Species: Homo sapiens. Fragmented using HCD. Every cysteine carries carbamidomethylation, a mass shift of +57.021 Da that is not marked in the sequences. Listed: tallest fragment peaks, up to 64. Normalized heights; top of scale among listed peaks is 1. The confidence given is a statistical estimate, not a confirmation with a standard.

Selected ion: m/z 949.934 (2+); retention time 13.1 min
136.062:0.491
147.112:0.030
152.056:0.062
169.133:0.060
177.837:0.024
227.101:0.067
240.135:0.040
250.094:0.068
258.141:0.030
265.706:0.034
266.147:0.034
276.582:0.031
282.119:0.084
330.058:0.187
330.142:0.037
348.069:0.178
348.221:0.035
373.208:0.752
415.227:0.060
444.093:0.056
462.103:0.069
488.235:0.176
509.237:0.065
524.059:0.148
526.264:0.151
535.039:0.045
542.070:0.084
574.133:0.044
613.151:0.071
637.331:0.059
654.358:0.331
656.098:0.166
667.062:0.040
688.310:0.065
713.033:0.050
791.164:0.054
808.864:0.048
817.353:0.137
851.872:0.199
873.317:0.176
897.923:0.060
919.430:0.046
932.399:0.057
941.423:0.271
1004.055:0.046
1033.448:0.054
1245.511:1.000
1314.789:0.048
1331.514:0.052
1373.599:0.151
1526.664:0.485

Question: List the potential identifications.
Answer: {"PVSNQKPDTDEAEDPEK": "99%"}

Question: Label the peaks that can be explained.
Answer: y1 (147.112); y3 (373.208); y4 (488.235); y6 (688.310); y7 (817.353); y9 (1033.448); y11 (1245.511); y12 (1373.599); y15++ (851.872); b5 (526.264); b6 (654.358); b14 (1526.664); y2-H2O (258.141); b3-H2O (266.147); b5-NH3 (509.237); b6-NH3 (637.331); a2 (169.133); prec-NH3++ (941.423); internal PE (227.101); internal SNQ (330.142)

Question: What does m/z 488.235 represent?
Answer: The ion y4 gives the peak at m/z 488.235; it corresponds to the last 4 residues (DPEK), charge 1+.

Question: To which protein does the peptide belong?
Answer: Probable ATP-dependent RNA helicase DDX23 (DDX23, Q9BUQ8), residues 571 to 587.

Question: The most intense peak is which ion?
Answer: The m/z 1245.511 peak is y11, meaning the last 11 residues (PDTDEAEDPEK), charge 1+.